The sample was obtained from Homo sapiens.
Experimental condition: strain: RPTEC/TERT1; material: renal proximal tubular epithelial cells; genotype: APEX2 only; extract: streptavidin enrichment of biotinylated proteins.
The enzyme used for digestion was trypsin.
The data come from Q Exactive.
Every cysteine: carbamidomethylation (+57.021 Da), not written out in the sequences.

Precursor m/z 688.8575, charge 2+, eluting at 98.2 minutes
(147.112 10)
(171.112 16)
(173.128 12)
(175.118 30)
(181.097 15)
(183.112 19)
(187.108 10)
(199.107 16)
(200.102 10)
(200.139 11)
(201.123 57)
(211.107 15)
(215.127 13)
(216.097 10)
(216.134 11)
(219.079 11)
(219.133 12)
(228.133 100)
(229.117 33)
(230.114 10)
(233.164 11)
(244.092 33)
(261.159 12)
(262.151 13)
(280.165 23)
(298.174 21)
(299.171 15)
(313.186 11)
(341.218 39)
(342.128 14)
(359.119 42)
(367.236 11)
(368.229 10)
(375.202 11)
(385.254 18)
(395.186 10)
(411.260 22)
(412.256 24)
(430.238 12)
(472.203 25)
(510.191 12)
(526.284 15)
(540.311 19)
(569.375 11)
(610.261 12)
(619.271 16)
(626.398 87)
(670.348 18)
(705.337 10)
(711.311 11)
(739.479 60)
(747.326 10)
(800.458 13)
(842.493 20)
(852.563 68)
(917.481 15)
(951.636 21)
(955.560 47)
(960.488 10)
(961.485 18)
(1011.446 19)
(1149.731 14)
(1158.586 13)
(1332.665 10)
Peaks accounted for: 200.139 [a2+], 201.123 [y2-H2O+], 211.107 [b2-NH3+], 219.133 [y2+], 228.133 [b2+], 299.171 [int. NLA], 313.186 [int. LAQ], 341.218 [b3+], 359.119 [int. NED], 375.202 [int. FLN], 412.256 [b4+], 472.203 [int. LNED], 540.311 [b5+], 670.348 [b6-NH3+], 800.458 [b7+], 1158.586 [b10+]
Assignment: LNLAQFLNEDLS
Confidence: 99%
Molecular formula: C61H97N15O21
Precursor mass error: +1.5 ppm
Protein match: Condensin complex subunit 3 (NCAPG, Q9BPX3)
Residues: 1004-1015
Taxon: Homo sapiens
Precursor neutral mass: 1375.700 Da